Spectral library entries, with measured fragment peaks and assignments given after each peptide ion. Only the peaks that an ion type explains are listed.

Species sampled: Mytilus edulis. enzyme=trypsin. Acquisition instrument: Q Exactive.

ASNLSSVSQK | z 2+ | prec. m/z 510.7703
72.081 25 imm V
84.045 3 imm Q-NH3
84.081 16 imm K-NH3
86.097 32 imm L/I
87.056 78 imm N
101.071 6 imm Q
129.102 28 y1-H2O
130.086 10 y1-NH3
131.081 24 a2
141.066 3 b2-H2O
147.113 17 y1
159.076 16 b2
159.113 2 internal SV-CO
187.107 3 internal SV
200.139 27 internal NL-CO
202.082 14 internal SN
216.097 10 internal SQ
228.133 6 internal NL
255.107 10 b3-H2O
256.129 7 internal SSV-H2O
257.160 4 y2-H2O
258.145 11 y2-NH3
273.118 29 b3
274.139 3 internal SSV
275.171 10 y2
297.154 2 internal SNL-H2O
315.166 4 internal SNL
345.177 3 y3-NH3
358.206 3 a4
362.203 45 y3
386.201 3 b4
461.274 11 y4
548.302 33 y5
617.326 6 y6-H2O
635.335 100 y6
748.419 25 y7
845.437 7 y8-NH3
862.463 17 y8
932.465 4 y9-NH3
Confidence in the match: almost certain

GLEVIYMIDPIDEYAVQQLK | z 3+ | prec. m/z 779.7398
171.113 62 b2
183.149 26 internal PI-CO
201.123 14 internal EV-CO
211.144 12 internal PI
229.118 15 internal EV
249.160 9 internal IY-CO
257.124 14 internal QQ
267.115 31 internal YM-CO
277.155 13 internal IY
295.110 30 internal YM
300.155 100 b3
326.170 41 internal IDP
360.157 10 internal MID
370.246 9 y3-H2O
371.228 25 y3-NH3
376.222 8 internal VIY
388.255 8 y3
399.224 46 b4
441.199 8 internal DPID
455.210 8 internal PIDE
498.304 14 y4-H2O
499.291 24 y4-NH3
512.309 9 b5
516.312 38 y4
523.226 11 internal YMID
615.379 55 y5
618.278 8 internal PIDEY
643.341 11 y11-H2O(2+)
652.350 8 y11(2+)
686.420 52 y6
689.317 10 internal PIDEYA
806.406 14 b7
849.487 62 y7
978.525 31 y8
1093.549 99 y9
1303.687 48 y11
1418.722 24 y12
Confidence in the match: almost certain

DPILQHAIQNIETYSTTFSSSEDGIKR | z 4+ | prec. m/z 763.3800
213.086 13 b2
303.214 23 y2
313.186 12 internal AIQ
473.319 41 y4
508.783 15 b9(2+)
664.327 26 y12(2+)
678.357 13 b12-NH3(2+)
775.406 26 b7
789.388 96 y14(2+)
888.485 39 b8
891.449 42 y8
978.479 100 y9
1125.548 46 y10
1130.603 33 b10
1208.569 13 y11-H2O
1226.599 34 y11
1327.648 24 y12
1414.691 13 y13
Confidence in the match: almost certain